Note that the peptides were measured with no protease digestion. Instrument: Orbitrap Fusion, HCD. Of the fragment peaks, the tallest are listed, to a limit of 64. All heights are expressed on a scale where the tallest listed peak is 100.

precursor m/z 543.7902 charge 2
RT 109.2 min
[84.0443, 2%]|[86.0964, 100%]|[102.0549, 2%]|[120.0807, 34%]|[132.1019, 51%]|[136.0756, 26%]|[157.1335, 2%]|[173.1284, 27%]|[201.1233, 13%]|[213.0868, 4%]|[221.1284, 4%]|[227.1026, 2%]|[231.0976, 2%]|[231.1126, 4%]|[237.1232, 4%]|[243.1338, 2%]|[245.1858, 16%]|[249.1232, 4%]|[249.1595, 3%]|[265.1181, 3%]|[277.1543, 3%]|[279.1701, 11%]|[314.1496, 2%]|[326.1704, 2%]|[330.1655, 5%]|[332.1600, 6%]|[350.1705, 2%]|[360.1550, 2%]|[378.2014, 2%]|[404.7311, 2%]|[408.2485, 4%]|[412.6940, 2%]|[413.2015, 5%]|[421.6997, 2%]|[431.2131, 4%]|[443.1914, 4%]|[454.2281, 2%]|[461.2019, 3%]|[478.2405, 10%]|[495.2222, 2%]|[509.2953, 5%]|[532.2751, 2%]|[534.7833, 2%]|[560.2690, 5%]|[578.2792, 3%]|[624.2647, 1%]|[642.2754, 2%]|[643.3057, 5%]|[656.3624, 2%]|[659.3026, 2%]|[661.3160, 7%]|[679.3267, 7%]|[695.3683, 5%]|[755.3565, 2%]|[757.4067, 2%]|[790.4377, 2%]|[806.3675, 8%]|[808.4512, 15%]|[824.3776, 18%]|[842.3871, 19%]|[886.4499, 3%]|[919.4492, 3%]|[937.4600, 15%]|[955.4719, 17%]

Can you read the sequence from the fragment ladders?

Precursor m/z 543.7902, charge 2+, neutral mass 1085.566 Da.

Reading the y ions from the C-terminus, with water plus a proton (19.018) as the start:
y1 132.1019: +113.0841 = L/I
y2 245.1858: +113.0839 = L/I
y3 408.2485: +163.0627 = Y
y4 509.2953: +101.0468 = T
y5 656.3624: +147.0671 = F
y6 757.4067: +101.0443 = T
y7 886.4499: +129.0432 = E
From: last y ion; to: whole peptide (MH+); difference: 200.12 = a mass that would fit L/I + S, or T + V

Stepping through the b ions from the N-terminus, beginning from a proton (1.007):
b2 201.1233: +200.1160 = a mass that would fit L/I + S, or T + V
b3 330.1655: +129.0422 = E
b4 431.2131: +101.0476 = T
b5 578.2792: +147.0661 = F
b6 679.3267: +101.0475 = T
b7 842.3871: +163.0604 = Y
b8 955.4719: +113.0848 = L/I
From the last b ion up to MH+ less water: 113.09 = L/I

Combined: [200.1160 Da]ETFTYLL. These steps give only the mass of each gap. L is written for L/I.

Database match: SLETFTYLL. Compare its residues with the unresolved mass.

Gap 200.1160 -> SL (200.116)
Whole peptide: calculated 1085.564 Da, measured 1085.566.

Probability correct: 0.99
Interpreted peaks:
86.10: imm. L/I
132.10: y1
120.08: imm. F
173.13: a2
136.08: imm. Y
842.39: b7
824.38: b7-H2O
955.47: b8
245.19: y2
937.46: b8-H2O
201.12: b2
661.32: b6-H2O
679.33: b6
332.16: internal TFT-H2O
330.17: b3
560.27: b5-H2O
413.20: b4-H2O
509.30: y4
221.13: internal TF-CO
408.25: y3
231.11: internal TF-H2O
431.21: b4
213.09: internal ET-H2O
249.12: internal TF
237.12: internal TY-CO
578.28: b5
277.15: internal YL
249.16: internal YL-CO
265.12: internal TY
886.45: y7
534.78: p-H2O++
378.20: internal TYL
231.10: internal ET
243.13: internal LE
350.17: internal TFT
656.36: y5
84.04: imm. E-H2O
757.41: y6
102.05: imm. E